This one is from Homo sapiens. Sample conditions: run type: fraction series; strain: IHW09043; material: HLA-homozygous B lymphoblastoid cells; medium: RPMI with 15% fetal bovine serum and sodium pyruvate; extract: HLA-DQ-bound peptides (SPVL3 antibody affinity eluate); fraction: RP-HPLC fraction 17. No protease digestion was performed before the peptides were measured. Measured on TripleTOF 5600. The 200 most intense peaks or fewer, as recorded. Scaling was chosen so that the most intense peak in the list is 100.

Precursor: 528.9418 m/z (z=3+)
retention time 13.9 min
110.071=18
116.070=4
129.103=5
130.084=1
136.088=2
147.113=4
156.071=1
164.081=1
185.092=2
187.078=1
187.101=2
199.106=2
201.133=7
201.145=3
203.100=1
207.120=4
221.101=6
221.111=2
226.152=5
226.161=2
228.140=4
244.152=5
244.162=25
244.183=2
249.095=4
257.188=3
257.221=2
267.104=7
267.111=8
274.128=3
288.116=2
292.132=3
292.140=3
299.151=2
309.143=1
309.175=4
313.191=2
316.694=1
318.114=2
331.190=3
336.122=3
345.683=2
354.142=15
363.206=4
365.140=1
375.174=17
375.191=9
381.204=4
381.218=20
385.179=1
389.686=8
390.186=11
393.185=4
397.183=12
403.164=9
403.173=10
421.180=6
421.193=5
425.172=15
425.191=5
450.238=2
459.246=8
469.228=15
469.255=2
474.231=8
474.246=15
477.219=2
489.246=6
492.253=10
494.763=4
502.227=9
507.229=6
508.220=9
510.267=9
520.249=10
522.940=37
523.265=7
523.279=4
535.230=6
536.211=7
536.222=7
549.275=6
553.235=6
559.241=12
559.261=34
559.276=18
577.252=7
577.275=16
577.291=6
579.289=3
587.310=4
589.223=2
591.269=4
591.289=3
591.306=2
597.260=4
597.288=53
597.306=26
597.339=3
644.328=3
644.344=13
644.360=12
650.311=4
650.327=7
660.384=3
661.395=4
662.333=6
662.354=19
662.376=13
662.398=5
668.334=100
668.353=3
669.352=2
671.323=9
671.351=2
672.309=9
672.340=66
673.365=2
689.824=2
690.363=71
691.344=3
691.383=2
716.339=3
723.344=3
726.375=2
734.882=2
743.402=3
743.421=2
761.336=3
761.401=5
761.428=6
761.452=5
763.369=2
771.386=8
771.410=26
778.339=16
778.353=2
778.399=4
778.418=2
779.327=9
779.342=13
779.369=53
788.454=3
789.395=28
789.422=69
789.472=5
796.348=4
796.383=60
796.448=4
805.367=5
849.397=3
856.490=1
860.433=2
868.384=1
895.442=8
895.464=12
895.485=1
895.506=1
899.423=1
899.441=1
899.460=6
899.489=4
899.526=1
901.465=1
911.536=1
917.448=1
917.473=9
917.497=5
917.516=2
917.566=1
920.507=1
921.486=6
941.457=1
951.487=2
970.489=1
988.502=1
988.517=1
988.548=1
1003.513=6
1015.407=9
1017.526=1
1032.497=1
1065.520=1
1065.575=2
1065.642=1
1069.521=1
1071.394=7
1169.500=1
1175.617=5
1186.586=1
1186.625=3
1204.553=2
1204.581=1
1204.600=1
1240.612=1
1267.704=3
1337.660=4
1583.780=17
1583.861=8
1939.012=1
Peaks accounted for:
- 147.113: y1
- 244.162: y2
- 381.218: y3
- 510.267: y4
- 597.306: y5
- 299.151: y5 2+
- 668.334: y6
- 796.383: y7
- 895.464: y8
- 1065.575: y10
- 421.180: b4
- 520.249: b5
- 577.275: b6
- 690.363: b7
- 345.683: b7 2+
- 789.422: b8
- 917.473: b9
- 459.246: b9 2+
- 988.517: b10
- 494.763: b10 2+
- 1204.600: b12
- 671.323: b13 2+
- 129.103: y1-H2O
- 130.084: y1-NH3
- 226.152: y2-H2O
- 492.253: y4-H2O
- 579.289: y5-H2O
- 650.327: y6-H2O
- 778.399: y7-H2O
- 779.369: y7-NH3
- 389.686: y7-H2O 2+
- 390.186: y7-NH3 2+
- 691.344: y13-NH3 2+
- 403.173: b4-H2O
- 502.227: b5-H2O
- 559.261: b6-H2O
- 672.340: b7-H2O
- 771.410: b8-H2O
- 899.460: b9-H2O
- 450.238: b9-H2O 2+
- 970.489: b10-H2O
- 1186.586: b12-H2O
- 662.333: b13-H2O 2+
- 393.185: a4
- 549.275: a6
- 662.354: a7
- 761.428: a8
- 522.940: precursor-H2O 3+
- 523.265: precursor-NH3 3+
- 249.095: int. EH-H2O
- 267.111: int. EH
- 288.116: int. ASE
- 292.140: int. GPH
- 354.142: int. SEH
- 425.172: int. ASEH
- 110.071: immonium H
- 523.279: precursor-H2O 3+ isotope
Peptide: EGPHVGLVQASEHPK
Est. probability: 99%
Competing matches: none found
Modified residues: none; Elemental formula: C69H109N21O22; Calculated mass: 1583.8056 Da; Protein's organism: Homo sapiens; Precursor neutral mass: 1583.804 Da; Order not shown by the fragments: E1-H4